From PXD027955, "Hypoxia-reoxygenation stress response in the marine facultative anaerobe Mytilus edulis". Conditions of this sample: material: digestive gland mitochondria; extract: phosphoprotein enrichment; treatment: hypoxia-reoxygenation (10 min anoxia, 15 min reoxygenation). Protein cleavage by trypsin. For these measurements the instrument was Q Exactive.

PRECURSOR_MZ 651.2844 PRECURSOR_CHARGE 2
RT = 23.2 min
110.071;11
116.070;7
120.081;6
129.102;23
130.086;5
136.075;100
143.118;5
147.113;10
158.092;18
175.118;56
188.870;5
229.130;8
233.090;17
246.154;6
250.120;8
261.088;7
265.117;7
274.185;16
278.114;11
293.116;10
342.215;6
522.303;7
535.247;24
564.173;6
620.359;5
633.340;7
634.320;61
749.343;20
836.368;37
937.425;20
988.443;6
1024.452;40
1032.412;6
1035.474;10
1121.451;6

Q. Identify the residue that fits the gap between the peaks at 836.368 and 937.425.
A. A residue mass of 101.048, that of threonine (T), matches the observed gap of 101.057.

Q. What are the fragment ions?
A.
136.08: immonium Y
634.32: y6
175.12: y1
1024.45: y10
836.37: y8
535.25: y5
937.43: y9
749.34: y7
158.09: y1-NH3
278.11: b2
250.12: a2
261.09: b2-NH3

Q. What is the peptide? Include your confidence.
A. YNSTSDVGTSDR (prob. 0.99)

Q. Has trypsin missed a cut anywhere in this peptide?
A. It has none.

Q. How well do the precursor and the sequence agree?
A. Calculation gives m/z 651.2838, hence an error of +0.9 ppm.

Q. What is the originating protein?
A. cGMP-dependent protein kinase interacting domain-containing protein (MEDL_56045, A0A8S3UKJ2), residues 157 to 168.

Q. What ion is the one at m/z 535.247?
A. m/z 535.247 = y5; the last 5 residues (GTSDR), charge 1+.